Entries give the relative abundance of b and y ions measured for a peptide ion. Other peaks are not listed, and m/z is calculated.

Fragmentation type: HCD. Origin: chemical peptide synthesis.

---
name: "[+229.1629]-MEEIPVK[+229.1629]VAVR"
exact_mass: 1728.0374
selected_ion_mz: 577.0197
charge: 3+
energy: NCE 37
mz: [175.119,274.187,345.224,361.211,444.293,490.253,499.340,555.882,619.296,620.403,643.383,684.924,692.917,728.436,732.380,777.970,801.551,900.619,928.501,997.672,1239.799]
i: [96,5,3,16,9,25,54,37,100,18,51,32,53,59,58,50,7,4,8,61,5]
ann: ["y1","y2","y3","b1","y4","b2","y7 2+","y8 2+","b3","y9 2+","b7 2+","y10 2+","b8 2+","b9 2+","b4","b10 2+","y5","y6","b6","y7","y9"]

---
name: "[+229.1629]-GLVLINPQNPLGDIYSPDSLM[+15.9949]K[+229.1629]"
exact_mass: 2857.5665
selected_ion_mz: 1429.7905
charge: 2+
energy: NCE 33
mz: [287.192,376.276,400.276,499.344,523.311,612.428,636.395,723.427,725.512,839.555,840.939,935.507,1010.517,1022.539,1064.667,1067.538,1178.709,1185.602,1298.686,1388.846,1413.713,1445.868,1470.735,1560.895,1673.979,1680.872,1794.915]
i: [4,14,20,51,7,78,3,21,83,100,2,23,6,15,13,1,26,9,8,5,2,2,4,4,2,6,1]
ann: ["b1","y1","b2","b3","y2","b4","y3","y4","b5","b6","y13 2+","y6","y16 2+","y7","b8","y17 2+","b9","y8","y9","b11","y10","b12","y11","b13","b14","y13","y14"]

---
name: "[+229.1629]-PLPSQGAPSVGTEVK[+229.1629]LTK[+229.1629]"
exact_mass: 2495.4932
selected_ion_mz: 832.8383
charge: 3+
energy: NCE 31
mz: [327.223,376.276,440.307,474.336,477.323,523.871,588.392,590.407,624.392,638.916,667.426,716.961,752.450,809.003,844.522,873.032,880.509,937.062,947.665,954.054,980.578,1010.596,1029.104,1046.734,1061.120,1064.594,1085.646,1163.662,1175.776,1220.684,1276.824,1333.846,1450.774,1616.999]
i: [1,21,68,8,11,16,4,15,3,5,10,4,9,41,5,14,29,5,8,17,6,12,100,4,6,5,4,5,3,2,3,10,6,7]
ann: ["b1","y1","b2","y4 2+","y2","y5 2+","y6 2+","y3","b4","y7 2+","y8 2+","y9 2+","b5","y11 2+","y12 2+","y13 2+","b7","y14 2+","y4","b15 2+","y15 2+","b16 2+","y16 2+","y5","b17 2+","b9","y17 2+","b10","y6","b11","y7","y8","b13","y11"]

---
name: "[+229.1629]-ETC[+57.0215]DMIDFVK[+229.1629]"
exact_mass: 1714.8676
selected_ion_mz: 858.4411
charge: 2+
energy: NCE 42
mz: [359.213,376.276,460.260,475.344,620.291,622.413,735.318,737.440,850.524,866.359,979.443,981.564,1094.470,1241.538]
i: [49,64,15,17,9,38,100,12,3,29,7,5,34,4]
ann: ["b1","y1","b2","y2","b3","y3","b4","y4","y5","b5","b6","y6","b7","b8"]

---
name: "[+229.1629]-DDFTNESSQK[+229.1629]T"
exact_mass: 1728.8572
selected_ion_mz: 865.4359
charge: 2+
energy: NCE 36
mz: [345.197,460.224,477.323,605.382,607.292,692.414,708.340,779.446,822.383,908.489,951.426,1022.532,1038.458,1123.579,1253.548,1270.648]
i: [30,100,23,12,20,15,13,22,17,10,21,12,11,10,10,12]
ann: ["b1","b2","y2","y3","b3","y4","b4","y5","b5","y6","b6","y7","b7","y8","b9","y9"]